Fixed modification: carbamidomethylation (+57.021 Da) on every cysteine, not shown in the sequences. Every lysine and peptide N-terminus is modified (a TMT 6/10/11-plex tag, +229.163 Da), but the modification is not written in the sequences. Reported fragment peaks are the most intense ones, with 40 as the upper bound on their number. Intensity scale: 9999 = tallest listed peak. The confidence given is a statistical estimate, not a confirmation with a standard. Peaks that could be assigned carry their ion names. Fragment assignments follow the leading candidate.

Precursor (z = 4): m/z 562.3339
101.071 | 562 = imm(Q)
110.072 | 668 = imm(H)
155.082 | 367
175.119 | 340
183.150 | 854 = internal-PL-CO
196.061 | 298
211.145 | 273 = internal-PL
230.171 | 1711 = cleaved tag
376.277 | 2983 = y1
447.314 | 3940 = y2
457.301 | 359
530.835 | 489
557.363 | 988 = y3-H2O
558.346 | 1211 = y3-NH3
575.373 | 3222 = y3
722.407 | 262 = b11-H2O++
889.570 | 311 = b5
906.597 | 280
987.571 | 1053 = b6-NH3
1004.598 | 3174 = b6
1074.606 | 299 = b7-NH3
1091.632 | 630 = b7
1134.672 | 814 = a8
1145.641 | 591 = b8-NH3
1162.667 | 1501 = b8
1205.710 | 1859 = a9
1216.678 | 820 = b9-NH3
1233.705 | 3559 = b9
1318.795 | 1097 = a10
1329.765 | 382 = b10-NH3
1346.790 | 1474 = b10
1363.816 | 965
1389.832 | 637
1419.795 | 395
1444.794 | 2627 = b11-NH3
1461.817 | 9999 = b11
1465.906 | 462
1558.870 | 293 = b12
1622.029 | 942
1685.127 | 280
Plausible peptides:
1. RRPLHDSAALDPLQAK (very high)
Modifications: only the fixed ones; Error: +0.2 ppm; Protein: Transcription factor 12 (TCF12, Q99081); Location: 166-181; Taxon: Homo sapiens

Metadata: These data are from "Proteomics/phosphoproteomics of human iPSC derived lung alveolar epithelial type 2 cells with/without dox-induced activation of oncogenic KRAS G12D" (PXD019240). The biological source of the sample is Homo sapiens. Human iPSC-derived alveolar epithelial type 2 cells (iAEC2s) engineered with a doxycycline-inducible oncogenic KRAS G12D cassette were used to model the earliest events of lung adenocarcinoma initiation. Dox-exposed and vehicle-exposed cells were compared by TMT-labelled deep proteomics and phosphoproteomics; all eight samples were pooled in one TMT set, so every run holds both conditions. Sample conditions: strain: iPSC line with NKX2-1 GFP and SFTPC tdTomato reporters; material: iPSC-derived alveolar epithelial type 2 cells; genotype: doxycycline-inducible KRAS G12D in AAVS1; extract: whole proteome; tmt mix: doxycycline vs vehicle. The protease here was trypsin. The instrument used was Q Exactive HF-X. These are deconvoluted peaks, so an ion of higher charge, the precursor included, can appear at its 1+ m/z.